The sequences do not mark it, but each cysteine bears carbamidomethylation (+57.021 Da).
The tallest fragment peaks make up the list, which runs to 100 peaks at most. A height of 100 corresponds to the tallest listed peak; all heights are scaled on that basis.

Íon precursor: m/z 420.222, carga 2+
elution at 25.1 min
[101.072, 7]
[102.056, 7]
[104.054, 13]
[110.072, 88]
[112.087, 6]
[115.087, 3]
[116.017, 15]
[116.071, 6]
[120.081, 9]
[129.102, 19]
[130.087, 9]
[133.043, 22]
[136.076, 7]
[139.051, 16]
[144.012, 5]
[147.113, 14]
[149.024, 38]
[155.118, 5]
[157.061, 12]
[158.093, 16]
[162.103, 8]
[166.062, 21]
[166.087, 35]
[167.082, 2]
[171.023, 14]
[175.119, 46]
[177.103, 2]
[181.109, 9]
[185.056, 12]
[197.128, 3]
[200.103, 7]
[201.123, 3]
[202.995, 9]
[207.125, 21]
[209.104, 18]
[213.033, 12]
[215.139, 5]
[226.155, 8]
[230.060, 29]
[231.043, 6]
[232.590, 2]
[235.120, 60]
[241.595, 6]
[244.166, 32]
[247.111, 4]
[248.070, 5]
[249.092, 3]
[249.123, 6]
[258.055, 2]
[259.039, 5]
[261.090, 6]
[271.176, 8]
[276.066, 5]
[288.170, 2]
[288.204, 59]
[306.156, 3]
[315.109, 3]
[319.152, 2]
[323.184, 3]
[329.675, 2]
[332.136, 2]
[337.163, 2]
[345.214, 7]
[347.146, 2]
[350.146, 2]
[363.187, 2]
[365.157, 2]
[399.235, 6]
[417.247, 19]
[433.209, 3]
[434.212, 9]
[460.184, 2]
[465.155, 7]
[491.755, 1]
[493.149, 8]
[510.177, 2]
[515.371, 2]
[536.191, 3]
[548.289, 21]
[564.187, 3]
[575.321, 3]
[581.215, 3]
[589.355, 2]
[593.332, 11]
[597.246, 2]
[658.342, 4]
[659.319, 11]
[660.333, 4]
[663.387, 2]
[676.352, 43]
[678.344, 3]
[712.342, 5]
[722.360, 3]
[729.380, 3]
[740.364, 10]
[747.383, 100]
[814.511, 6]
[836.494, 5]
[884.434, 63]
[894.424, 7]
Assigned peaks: 147.11 y1+, 244.17 y2+, 345.21 y3+, 593.33 y5+, 740.36 y6+, 247.11 b2+, 129.10 y1-H2O+, 130.09 y1-NH3+, 226.16 y2-H2O+, 575.32 y5-H2O+, 722.36 y6-H2O+, 104.05 M immonium, 120.08 F immonium
Proposed peptide: VM(+15.99)TFTPK
Match confidence: fairly confident, 90%
Next best: none found
Elemental formula: C38H62N8O11S
Matched intensity: 12%
Bonds covered: 5 of 6
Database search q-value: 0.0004
Measured neutral mass: 838.429 Da
Stretches of unproven order: T3-F4
Further peaks fit a co-eluting peptide: CDPHAQMEIR, charge 3, m/z 419.52; its peaks: 175.12 y1+, 276.07 b2+, 288.20 y2+, 417.25 y3+, 510.18 b4+, 548.29 y4+, 581.22 b5+, 747.38 y6+

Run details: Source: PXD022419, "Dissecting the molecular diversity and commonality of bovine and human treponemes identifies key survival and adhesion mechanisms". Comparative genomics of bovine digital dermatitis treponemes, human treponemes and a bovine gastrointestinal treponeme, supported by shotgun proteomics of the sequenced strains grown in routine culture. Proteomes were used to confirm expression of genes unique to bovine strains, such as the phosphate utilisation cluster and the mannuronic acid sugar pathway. Sample details: material: cell pellet. The peptides come from proteins digested with trypsin. The mass spectrometer used for acquisition was Q Exactive.